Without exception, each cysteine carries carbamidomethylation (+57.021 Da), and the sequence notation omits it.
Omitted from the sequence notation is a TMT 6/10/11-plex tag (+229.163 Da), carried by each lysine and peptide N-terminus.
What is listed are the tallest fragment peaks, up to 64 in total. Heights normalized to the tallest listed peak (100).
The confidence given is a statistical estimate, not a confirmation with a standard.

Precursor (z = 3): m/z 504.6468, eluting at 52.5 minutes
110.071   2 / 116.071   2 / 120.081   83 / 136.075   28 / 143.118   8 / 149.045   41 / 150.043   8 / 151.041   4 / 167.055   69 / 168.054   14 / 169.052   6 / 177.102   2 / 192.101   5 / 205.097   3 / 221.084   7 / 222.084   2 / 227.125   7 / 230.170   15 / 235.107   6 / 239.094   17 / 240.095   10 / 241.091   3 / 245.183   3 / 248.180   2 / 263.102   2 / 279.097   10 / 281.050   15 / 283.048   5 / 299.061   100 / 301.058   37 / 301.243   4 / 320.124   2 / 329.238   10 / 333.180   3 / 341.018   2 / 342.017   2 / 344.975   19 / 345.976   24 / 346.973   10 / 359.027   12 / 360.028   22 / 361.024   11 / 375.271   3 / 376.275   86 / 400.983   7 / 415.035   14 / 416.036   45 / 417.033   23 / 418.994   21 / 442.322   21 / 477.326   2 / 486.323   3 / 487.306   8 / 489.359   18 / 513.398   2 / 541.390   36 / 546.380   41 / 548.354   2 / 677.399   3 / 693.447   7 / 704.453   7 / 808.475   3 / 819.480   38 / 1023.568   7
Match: VLVYDFGIK [99%]
Modifications: only the fixed ones | Calculated mass: 1510.9165 Da | Precursor mass error: +1.4 ppm | Protein match: Carbamoyl phosphate synthase small chain (carA, A0ABX6NJC2) | Observed mass: 1510.919 Da
What each peak is:
120.081,imm(F)
136.075,imm(Y)
230.170,tag ion
245.183,y2 2+
301.243,a1
320.124,int. DFG
329.238,b1
376.275,y1
442.322,b2
489.359,y2
513.398,a3
541.390,b3
546.380,y3
693.447,y4
704.453,b4
808.475,y5
819.480,b5
1023.568,b7

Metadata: Species: Oceanidesulfovibrio marinus. The sample: run type: fraction series; strain: CS1; material: cells. Digestion: trypsin. Recorded with HCD fragmentation (instrument: Q Exactive Plus).